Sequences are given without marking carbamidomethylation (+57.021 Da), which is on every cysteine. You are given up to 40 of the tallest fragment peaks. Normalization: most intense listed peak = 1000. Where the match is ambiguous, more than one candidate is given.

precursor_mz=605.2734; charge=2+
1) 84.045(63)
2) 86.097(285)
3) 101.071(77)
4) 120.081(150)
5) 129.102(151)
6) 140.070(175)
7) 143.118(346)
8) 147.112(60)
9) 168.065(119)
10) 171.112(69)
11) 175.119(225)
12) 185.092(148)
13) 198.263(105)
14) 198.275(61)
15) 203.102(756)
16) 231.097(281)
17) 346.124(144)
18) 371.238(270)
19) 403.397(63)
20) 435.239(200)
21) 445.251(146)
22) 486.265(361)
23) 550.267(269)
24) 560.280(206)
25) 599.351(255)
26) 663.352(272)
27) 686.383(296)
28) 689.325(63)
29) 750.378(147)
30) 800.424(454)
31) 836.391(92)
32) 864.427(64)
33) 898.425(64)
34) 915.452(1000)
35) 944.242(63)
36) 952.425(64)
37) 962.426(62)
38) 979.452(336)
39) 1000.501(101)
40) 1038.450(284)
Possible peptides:
  TEDNSLDLM(+15.99)R 99%
Modifications: oxidation on M9; Chemical formula: C47H80N14O21S; Calculated mass: 1208.5343 Da; Bonds covered: 7 of 9; Measured neutral mass: 1208.532 Da
Fragment ions: 175.119 [y_1], 435.239 [y_3], 550.267 [y_4], 663.352 [y_5], 750.378 [y_6], 864.427 [y_7], 979.452 [y_8], 231.097 [b_2], 346.124 [b_3], 371.238 [y_3-CH4SO], 486.265 [y_4-CH4SO], 599.351 [y_5-CH4SO], 686.383 [y_6-CH4SO], 800.424 [y_7-CH4SO], 915.452 [y_8-CH4SO], 962.426 [y_8-NH3], 203.102 [a_2], 84.045 [imm E-H2O], 86.097 [imm L/I]

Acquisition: Material from Schistosoma mansoni was analysed. The sample: material: esophageal fragment of adult worm; time: adult, 45 days after mouse infection. The protease here was trypsin. Note that the instrument was Q Exactive HF.